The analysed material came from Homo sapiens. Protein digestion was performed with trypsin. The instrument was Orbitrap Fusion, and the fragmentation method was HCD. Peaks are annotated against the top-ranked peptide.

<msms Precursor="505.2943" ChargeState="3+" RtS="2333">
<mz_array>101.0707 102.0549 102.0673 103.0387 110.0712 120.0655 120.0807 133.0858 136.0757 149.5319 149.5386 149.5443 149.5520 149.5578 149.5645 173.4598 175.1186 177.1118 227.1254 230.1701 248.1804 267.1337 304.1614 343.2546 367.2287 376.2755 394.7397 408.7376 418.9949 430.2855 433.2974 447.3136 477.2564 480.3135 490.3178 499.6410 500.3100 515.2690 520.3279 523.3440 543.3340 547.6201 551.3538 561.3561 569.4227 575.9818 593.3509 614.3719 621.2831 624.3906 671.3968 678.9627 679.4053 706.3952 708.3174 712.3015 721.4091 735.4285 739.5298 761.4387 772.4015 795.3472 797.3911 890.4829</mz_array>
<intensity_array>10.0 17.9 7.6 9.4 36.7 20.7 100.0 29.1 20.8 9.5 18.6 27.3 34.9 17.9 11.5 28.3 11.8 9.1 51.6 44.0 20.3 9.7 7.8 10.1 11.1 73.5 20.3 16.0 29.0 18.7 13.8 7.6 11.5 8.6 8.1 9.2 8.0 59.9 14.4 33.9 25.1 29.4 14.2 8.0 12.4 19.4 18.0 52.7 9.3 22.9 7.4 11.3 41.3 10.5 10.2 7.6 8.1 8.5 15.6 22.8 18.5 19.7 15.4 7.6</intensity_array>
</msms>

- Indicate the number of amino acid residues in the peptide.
  9 residues in total.

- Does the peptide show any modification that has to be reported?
  The answer is yes: a TMT 6/10/11-plex tag on the N-terminus and a TMT 6/10/11-plex tag on K9.

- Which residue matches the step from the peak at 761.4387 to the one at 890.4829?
  With a residue mass of 129.0426, glutamate (E) matches the gap of 129.0442.

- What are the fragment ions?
  y1 +K[+229.1629]	376.2755
y2 +F	523.3440
y3 +T	624.3906
b3 +[+229.1629]-ALE	543.3340
b4 +A	614.3719
b5 +F	761.4387
b6 +E	890.4829
y4-H2O	735.4285
E immonium	102.0549
F immonium	120.0807
whole tag	230.1701

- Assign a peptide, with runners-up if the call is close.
  1. [+229.1629]-ALEAFETFK[+229.1629] [98%]

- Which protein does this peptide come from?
  Sorbitol dehydrogenase (SORD, Q00796), residues 331 to 339.

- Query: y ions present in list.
  y1, y2 and y3.

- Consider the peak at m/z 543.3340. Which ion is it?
  m/z 543.3340, ion b3, the first 3 residues (ALE), charge 1+.

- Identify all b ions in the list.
  b3, b4, b5 and b6.